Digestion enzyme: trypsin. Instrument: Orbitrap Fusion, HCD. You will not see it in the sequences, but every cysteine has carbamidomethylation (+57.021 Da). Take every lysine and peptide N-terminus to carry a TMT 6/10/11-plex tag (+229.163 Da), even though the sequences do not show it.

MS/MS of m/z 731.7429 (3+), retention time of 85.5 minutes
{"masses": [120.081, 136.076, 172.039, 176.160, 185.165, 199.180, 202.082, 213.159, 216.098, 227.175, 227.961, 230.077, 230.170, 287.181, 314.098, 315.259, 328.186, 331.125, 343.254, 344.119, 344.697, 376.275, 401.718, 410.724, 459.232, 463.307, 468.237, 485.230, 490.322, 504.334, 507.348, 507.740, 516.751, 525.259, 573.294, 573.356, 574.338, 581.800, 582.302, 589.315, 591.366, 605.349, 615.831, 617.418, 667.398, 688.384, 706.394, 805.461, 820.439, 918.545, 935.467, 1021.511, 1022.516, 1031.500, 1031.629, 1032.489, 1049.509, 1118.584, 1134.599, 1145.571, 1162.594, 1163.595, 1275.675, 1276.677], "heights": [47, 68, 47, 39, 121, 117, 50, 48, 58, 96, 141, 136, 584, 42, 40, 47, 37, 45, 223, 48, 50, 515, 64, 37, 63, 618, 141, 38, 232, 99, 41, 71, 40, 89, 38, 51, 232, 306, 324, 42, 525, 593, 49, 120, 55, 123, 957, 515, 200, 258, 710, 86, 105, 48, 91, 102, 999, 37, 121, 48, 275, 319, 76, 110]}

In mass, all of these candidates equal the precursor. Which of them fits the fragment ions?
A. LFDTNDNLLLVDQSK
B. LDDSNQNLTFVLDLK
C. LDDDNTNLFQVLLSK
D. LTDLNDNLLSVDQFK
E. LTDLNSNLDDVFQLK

Result: A, LFDTNDNLLLVDQSK.

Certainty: 99%
Fragment annotation:
- 376.275: y1
- 463.307: y2
- 591.366: y3
- 805.461: y5
- 918.545: y6
- 1031.629: y7
- 343.254: b1
- 490.322: b2
- 605.349: b3
- 706.394: b4
- 820.439: b5
- 935.467: b6
- 1049.509: b7
- 1162.594: b8
- 1275.675: b9
- 573.356: y3-H2O
- 574.338: y3-NH3
- 287.181: y3-H2O++
- 344.697: y4-H2O++
- 688.384: b4-H2O
- 1031.500: b7-H2O
- 1032.489: b7-NH3
- 1145.571: b8-NH3
- 315.259: a1
- 1021.511: a7
- 1134.599: a8
- 185.165: internal-LV-CO
- 199.180: internal-LL-CO
- 202.082: internal-ND-CO
- 213.159: internal-LV
- 216.098: internal-TN
- 227.175: internal-LL
- 230.077: internal-ND
- 328.186: internal-LVD
- 331.125: internal-DTN
- 344.119: internal-NDN
- 120.081: Imm-F
- 230.170: intact tag
- 1022.516: a7 M+1
- 1163.595: b8 M+1
- 1276.677: b9 M+1